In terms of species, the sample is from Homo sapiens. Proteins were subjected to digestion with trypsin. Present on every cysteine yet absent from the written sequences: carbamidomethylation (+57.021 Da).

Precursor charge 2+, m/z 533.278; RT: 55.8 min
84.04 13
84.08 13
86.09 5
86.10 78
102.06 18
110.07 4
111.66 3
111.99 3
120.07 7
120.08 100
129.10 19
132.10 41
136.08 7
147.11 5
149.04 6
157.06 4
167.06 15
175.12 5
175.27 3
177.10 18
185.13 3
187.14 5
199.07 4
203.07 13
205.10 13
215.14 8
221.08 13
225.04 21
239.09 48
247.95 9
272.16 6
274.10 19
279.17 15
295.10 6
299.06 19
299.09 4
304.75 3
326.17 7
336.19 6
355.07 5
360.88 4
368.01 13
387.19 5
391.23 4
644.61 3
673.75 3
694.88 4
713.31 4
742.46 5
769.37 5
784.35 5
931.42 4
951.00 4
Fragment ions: {"84.04": "imm E-H2O", "86.10": "imm L/I", "102.06": "imm E", "120.08": "imm F", "132.10": "y(1)", "177.10": "int GF-CO", "185.13": "int AL", "187.14": "int TL-CO", "203.07": "b(2)", "205.10": "int GF", "215.14": "int TL", "274.10": "b(3)", "279.17": "y(2)", "336.19": "y(3)", "387.19": "b(4)", "769.37": "b(8)-H2O"}
Top candidate: SDALETLGFL
Posterior probability: 99%
Elemental formula: C48H76N10O17; Share of listed intensity explained: 55%; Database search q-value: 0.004; Protein match: Heterogeneous nuclear ribonucleoprotein L (HNRNPL, P14866); Species: Homo sapiens; Order not fixed by the main ion series: S1-D2, E5-L7